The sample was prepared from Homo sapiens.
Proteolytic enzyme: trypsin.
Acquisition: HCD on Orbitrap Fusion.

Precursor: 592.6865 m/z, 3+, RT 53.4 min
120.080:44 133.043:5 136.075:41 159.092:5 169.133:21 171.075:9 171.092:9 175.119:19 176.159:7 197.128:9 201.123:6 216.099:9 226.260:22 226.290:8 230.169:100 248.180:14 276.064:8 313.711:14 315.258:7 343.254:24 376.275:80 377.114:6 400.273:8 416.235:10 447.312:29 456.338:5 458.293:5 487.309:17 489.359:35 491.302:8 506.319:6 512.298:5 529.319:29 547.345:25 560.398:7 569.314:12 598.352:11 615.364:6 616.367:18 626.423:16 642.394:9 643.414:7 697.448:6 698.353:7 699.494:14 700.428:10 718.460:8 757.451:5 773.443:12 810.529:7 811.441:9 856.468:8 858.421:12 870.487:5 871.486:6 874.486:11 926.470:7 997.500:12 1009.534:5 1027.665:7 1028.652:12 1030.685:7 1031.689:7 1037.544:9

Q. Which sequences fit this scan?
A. [TMT6plex]-GIFPETYIHLK[TMT6plex]
Estimated confidence: 98%

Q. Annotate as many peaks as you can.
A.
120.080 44 imm F
133.043 5 ?
136.075 41 imm Y
159.092 5 ?
169.133 21 ?
171.075 9 ?
171.092 9 ?
175.119 19 ?
176.159 7 ?
197.128 9 ?
201.123 6 ?
216.099 9 ?
226.260 22 ?
226.290 8 ?
230.169 100 tag ion
248.180 14 ?
276.064 8 ?
313.711 14 y3^2
315.258 7 ?
343.254 24 ?
376.275 80 y1
377.114 6 ?
400.273 8 b2
416.235 10 ?
447.312 29 ?
456.338 5 ?
458.293 5 ?
487.309 17 ?
489.359 35 y2
491.302 8 ?
506.319 6 ?
512.298 5 ?
529.319 29 ?
547.345 25 b3
560.398 7 ?
569.314 12 ?
598.352 11 ?
615.364 6 y8^2
616.367 18 ?
626.423 16 y3
642.394 9 ?
643.414 7 ?
697.448 6 ?
698.353 7 ?
699.494 14 ?
700.428 10 ?
718.460 8 ?
757.451 5 ?
773.443 12 b5
810.529 7 ?
811.441 9 ?
856.468 8 b6-18
858.421 12 ?
870.487 5 ?
871.486 6 ?
874.486 11 b6
926.470 7 ?
997.500 12 ?
1009.534 5 ?
1027.665 7 ?
1028.652 12 ?
1030.685 7 ?
1031.689 7 ?
1037.544 9 b7

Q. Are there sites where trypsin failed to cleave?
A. Zero.